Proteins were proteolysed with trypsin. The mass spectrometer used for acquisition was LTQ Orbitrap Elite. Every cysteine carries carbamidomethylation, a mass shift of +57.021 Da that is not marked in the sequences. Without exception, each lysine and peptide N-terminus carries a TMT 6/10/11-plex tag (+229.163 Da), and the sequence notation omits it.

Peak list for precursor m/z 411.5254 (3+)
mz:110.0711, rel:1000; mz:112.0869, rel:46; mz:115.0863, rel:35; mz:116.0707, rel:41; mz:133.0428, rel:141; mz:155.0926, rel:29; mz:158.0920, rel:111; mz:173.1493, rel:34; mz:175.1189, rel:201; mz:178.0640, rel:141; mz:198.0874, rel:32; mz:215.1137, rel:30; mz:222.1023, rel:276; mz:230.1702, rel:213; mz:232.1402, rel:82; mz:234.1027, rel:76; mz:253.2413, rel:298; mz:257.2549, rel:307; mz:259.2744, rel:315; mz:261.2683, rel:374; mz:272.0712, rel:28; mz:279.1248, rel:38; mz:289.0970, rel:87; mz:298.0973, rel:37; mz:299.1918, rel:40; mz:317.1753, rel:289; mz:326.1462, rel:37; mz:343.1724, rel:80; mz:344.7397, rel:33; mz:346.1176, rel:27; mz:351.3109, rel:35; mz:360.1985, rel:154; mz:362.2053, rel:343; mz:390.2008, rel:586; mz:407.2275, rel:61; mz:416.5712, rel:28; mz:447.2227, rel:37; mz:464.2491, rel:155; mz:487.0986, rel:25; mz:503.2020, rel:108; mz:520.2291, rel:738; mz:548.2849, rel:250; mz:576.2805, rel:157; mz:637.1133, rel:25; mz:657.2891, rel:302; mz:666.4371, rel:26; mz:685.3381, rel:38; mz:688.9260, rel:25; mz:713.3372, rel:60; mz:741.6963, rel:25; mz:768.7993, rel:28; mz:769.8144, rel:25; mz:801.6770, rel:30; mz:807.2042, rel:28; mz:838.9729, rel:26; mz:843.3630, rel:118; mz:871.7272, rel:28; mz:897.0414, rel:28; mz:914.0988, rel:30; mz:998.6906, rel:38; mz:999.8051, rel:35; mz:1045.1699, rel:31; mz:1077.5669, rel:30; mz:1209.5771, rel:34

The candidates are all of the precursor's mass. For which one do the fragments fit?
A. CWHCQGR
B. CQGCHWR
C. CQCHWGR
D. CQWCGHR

A, that is, CWHCQGR. b and y ions that find a matching peak: 9 for A, 3 for B, 4 for C and 3 for D.

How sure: 0.99
Matched peaks:
y1	175.1189
y2	232.1402
y3	360.1985
y4	520.2291
y5	657.2891
y6	843.3630
b1	390.2008
b2	576.2805
b3	713.3372
y1-NH3	158.0920
y2-NH3	215.1137
y3-NH3	343.1724
y4-NH3	503.2020
a1	362.2053
a2	548.2849
a3	685.3381
internal-CQ	289.0970
internal-HC	298.0973
internal-CQG	346.1176
imm(H)	110.0711
imm(R-NH3)	112.0869
imm(C(cam))	133.0428
cleaved tag	230.1702